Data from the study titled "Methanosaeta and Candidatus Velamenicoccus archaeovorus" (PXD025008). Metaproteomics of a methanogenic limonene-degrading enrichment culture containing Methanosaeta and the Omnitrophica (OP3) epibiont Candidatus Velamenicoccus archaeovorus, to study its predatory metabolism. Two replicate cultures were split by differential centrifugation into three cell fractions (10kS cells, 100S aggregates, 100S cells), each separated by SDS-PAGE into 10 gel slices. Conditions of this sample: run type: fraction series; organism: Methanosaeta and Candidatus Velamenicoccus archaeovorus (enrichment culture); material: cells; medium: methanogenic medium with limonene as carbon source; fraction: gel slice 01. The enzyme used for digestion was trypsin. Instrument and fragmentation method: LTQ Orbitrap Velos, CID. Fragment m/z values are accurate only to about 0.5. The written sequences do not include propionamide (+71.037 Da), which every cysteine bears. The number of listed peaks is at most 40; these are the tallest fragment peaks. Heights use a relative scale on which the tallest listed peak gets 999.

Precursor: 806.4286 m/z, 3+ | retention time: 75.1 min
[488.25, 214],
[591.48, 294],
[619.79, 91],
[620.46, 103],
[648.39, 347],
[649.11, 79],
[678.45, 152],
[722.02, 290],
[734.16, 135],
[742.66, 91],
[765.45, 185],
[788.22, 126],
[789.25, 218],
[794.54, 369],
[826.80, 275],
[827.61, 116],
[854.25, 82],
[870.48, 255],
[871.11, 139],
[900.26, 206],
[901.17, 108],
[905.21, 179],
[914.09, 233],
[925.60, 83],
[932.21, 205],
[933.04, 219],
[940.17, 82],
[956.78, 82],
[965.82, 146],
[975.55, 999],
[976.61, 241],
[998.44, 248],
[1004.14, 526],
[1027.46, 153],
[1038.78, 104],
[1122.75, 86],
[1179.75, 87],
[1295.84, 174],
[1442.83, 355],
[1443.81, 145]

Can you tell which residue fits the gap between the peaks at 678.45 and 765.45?
Peak-to-peak difference 87.00; matches serine (S), residue mass 87.03.

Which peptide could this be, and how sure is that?
QLVTLGVDVIEAGFPISSPGDFR (secure)

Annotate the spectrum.
591.48 y5, 678.45 y6, 765.45 y7, 975.55 y9, 488.25 y9++, 1122.75 y10, 1179.75 y11, 854.25 y16++, 932.21 y18++, 925.60 b9, 1038.78 b10, 1295.84 b13, 648.39 b13++, 1442.83 b14, 722.02 b14++, 870.48 b17++, 914.09 b18++, 905.21 b18-H2O++, 976.61 y9 M+1, 1443.81 b14 M+1